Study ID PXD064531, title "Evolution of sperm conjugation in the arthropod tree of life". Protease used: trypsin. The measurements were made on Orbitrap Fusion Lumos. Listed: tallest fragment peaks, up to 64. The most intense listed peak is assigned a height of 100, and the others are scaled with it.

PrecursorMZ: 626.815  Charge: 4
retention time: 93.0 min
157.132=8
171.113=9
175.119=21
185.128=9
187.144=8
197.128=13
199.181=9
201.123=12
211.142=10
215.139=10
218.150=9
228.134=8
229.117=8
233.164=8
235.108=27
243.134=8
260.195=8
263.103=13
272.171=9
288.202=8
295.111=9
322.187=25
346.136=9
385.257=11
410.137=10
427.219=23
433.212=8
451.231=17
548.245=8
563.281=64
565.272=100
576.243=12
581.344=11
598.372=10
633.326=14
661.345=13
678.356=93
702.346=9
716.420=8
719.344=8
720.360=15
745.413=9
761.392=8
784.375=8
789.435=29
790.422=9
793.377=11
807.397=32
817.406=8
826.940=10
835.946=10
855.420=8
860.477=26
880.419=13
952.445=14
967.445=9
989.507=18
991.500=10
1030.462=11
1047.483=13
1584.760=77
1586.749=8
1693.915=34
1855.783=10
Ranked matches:
1. KIEFDSYM(+15.99)KPTLDLELNEFR - 99%
Chemical formula: C113H174N26O36S
Explained intensity: 52%
Bond coverage: 10 of 19
Observed mass: 2503.231 Da
Order not shown by the fragments: K1-D5, Y7-M8, K9-D13
Marked peaks:
mz,ion
175.119,y1+ +R
322.187,y2+ +F
451.231,y3+ +E
565.272,y4+ +N
678.356,y5+ +L
807.397,y6+ +E
633.326,b5+
720.360,b6+ +S
1030.462,b8+ +YM(+15.99)
1584.760,b13+
548.245,y4-NH3+
702.346,b6-H2O+
784.375,b13-NH3++
187.144,TL-CO internal
197.128,TL-H2O internal
201.123,LD-CO internal
215.139,TL internal
228.134,LN internal
229.117,LD internal
235.108,FD-CO internal
243.134,IE internal
263.103,FD internal
427.219,PTLD internal